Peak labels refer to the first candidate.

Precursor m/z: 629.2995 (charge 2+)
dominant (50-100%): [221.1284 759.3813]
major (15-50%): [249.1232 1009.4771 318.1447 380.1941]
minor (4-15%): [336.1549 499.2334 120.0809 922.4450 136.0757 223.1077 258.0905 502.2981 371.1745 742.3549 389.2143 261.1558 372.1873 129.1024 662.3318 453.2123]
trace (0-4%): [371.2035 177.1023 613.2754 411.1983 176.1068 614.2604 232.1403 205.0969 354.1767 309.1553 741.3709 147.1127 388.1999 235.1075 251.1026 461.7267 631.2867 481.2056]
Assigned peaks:
  120.0809 F immonium
  129.1024 y1-H2O
  136.0757 Y immonium
  147.1127 y1
  221.1284 a2
  223.1077 int(SY-CO)
  235.1075 int(FS)
  249.1232 b2
  251.1026 int(SY)
  258.0905 int(PC(+57.02))
  261.1558 y2
  318.1447 b3-H2O
  336.1549 b3
  371.1745 int(PC(+57.02)L)
  371.2035 y3-H2O
  372.1873 y3-NH3
  380.1941 y6++
  389.2143 y3
  453.2123 y7-NH3++
  461.7267 y7++
  481.2056 b4-H2O
  499.2334 int(PC(+57.02)LQ)
  502.2981 y4
  613.2754 int(PC(+57.02)LQN)
  662.3318 y5
  742.3549 y6-NH3
  759.3813 y6
  922.4450 y7
  1009.4771 y8
What it could be:
1. TFSYPC(+57.02)LQNK, 0.99
Chemical formula: C56H84N14O17S
Calculated mass: 1256.5860 Da
Mass error: -1.2 ppm
Share of listed intensity explained: 93%
Bonds covered: 8 of 9
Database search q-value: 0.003
Protein: Phosphotransferase (A0A0F7SS58)
Organism: Phaffia rhodozyma
Precursor neutral mass: 1256.584 Da
Cleavage: one end was not made by the enzyme
Order not fixed by the main ion series: T1-F2

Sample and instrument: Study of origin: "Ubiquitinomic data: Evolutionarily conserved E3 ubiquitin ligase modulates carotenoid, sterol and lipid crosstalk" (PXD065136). Species: Phaffia rhodozyma. Recorded for this sample: strain: CBS 6938; genotype: wild type; material: cells; time: 12 h culture; extract: K-ε-GG ubiquitin remnant peptide enrichment. Protease for the digest: trypsin. Data were collected with HCD fragmentation on Q Exactive HF-X.